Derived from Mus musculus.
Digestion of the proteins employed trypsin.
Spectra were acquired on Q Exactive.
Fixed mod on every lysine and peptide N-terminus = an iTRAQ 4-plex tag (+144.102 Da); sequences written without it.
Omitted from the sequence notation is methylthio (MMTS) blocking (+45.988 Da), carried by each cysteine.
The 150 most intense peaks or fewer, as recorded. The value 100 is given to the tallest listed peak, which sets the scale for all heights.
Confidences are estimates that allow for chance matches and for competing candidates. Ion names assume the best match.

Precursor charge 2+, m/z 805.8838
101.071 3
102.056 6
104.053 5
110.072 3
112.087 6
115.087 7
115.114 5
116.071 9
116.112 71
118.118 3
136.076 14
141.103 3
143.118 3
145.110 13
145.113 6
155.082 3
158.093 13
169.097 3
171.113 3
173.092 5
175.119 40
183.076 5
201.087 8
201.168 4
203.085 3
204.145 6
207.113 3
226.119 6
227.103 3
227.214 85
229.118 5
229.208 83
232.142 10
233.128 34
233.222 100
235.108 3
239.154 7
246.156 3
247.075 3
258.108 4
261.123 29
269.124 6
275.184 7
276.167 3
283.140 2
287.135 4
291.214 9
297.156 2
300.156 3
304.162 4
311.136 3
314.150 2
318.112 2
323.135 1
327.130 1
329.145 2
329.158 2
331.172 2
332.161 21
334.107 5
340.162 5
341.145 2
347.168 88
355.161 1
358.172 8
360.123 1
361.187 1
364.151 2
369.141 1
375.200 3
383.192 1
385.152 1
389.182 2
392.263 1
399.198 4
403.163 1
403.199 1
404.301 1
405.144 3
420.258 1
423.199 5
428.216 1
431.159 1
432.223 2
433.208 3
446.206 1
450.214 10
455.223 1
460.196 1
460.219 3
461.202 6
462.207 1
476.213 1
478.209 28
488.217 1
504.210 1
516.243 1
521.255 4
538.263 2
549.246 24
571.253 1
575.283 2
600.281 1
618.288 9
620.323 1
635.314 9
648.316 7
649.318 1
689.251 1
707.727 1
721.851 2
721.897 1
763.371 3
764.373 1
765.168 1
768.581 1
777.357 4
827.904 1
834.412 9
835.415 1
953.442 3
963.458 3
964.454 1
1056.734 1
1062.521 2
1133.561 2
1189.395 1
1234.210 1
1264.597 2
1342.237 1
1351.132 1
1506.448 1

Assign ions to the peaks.
347.168 = b2, 116.112 = reporter, 175.119 = y1, 478.209 = b3, 549.246 = b4, 332.161 = int(APY), 136.076 = Imm-Y, 145.110 = whole tag, 158.093 = y1-NH3, 232.142 = b1, 450.214 = a3, 834.412 = y8, 618.288 = y5-NH3, 635.314 = y5, 358.172 = y3-NH3, 648.316 = b5, 112.087 = Imm-R-NH3, 204.145 = a1, 226.119 = int(GAP), 461.202 = int(PYAE), 102.056 = Imm-E, 115.114 = reporter, 104.053 = Imm-M, 258.108 = int(EAG), 521.255 = a4, 287.135 = y2-NH3, 304.162 = y2, 777.357 = b6, 963.458 = y9, 375.200 = y3, 763.371 = y7, 300.156 = int(AVE), 329.145 = int(EAGA), 318.112 = int(DMA), 1062.521 = y10, 297.156 = int(AGAP), 329.158 = b2-H2O, 364.151 = int(YAE), 389.182 = int(GAPY), 1133.561 = y11, 1264.597 = y12, 538.263 = y4, 460.196 = b3-H2O, 620.323 = a5, 403.199 = int(APYA), 764.373 = y7 isotope, 964.454 = y9 isotope, 835.415 = y8 isotope, 462.207 = int(PYAE) isotope, 649.318 = b5 isotope

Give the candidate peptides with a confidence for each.
SDMAVEAGAPYAER - 99%

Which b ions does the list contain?
b1, b2, b3, b4, b5 and b6.